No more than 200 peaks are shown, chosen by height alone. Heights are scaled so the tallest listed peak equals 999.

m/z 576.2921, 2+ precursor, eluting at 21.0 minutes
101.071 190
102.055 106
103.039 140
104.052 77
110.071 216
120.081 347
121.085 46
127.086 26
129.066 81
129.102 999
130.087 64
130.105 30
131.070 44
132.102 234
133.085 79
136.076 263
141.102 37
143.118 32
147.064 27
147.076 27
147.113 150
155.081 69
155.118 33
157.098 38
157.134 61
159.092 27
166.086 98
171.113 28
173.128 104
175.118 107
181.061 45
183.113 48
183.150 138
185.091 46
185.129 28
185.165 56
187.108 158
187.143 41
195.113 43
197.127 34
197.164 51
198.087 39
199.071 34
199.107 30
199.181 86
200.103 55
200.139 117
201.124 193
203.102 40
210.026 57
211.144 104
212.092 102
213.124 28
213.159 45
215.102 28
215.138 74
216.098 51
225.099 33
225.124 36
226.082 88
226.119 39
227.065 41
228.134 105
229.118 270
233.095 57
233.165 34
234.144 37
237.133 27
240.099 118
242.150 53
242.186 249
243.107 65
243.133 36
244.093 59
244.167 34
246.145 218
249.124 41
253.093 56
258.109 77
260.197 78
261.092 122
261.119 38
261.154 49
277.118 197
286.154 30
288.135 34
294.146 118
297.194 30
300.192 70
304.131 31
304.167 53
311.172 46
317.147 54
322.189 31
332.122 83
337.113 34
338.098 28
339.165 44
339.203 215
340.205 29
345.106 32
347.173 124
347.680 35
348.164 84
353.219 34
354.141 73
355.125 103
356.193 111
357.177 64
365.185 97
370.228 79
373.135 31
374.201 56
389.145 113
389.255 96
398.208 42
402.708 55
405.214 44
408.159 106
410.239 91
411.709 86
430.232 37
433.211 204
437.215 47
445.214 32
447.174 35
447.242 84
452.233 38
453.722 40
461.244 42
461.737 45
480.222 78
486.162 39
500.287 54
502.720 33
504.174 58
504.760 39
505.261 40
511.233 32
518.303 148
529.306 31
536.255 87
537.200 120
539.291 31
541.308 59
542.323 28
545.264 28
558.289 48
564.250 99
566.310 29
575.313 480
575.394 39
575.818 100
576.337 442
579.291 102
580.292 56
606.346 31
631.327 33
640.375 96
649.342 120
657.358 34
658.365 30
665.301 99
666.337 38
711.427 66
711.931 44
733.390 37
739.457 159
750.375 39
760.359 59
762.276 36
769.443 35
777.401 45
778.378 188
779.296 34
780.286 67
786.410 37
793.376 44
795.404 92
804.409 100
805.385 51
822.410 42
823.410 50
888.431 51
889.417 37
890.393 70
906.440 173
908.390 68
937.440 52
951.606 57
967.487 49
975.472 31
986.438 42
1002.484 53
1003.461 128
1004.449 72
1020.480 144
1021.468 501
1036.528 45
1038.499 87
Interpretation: IKFEMEQNL
How sure: 99%
Modifications: none
Precursor error: +0.3 ppm
Explained intensity: 27%
Backbone bonds with an ion: 8 of 8
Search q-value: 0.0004
From protein: Keratin, type I cytoskeletal 9 (KRT9, P35527)
Peptide ends: one end was not made by the enzyme
Order not shown by the fragments: none
Ion assignments:
101.071 Imm-Q
102.055 Imm-E
104.052 Imm-M
120.081 Imm-F
121.085 Imm-F M+1
132.102 y1
228.134 y2-H2O
229.118 y2-NH3
242.186 b2
246.145 y2
356.193 y3-H2O
357.177 y3-NH3
374.201 y3
389.255 b3
405.214 int. KFE
408.159 int. FEM
445.214 b7-NH3++
453.722 b7++
500.287 b4-H2O
511.233 y8-NH3++
518.303 b4
536.255 int. KFEM
537.200 int. FEME
631.327 b5-H2O
649.342 b5
760.359 b6-H2O
778.378 b6
888.431 b7-H2O
889.417 b7-NH3
906.440 b7
1002.484 b8-H2O
1003.461 b8-NH3
1020.480 b8
1021.468 y8-NH3
1038.499 y8

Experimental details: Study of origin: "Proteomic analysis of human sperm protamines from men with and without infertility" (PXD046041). The sample material stems from Homo sapiens. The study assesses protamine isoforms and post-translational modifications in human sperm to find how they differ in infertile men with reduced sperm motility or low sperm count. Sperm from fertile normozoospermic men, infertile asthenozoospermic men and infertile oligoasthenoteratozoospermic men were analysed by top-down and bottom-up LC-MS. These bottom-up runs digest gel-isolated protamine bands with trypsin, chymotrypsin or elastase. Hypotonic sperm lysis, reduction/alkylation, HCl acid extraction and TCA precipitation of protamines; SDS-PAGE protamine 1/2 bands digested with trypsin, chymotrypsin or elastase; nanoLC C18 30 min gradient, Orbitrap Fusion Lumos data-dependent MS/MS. Sample conditions: material: sperm; extract: acid-extracted protamines, gel bands of protamine 1 and 2. Digestion protease: trypsin. Note that the instrument was Orbitrap Fusion Lumos.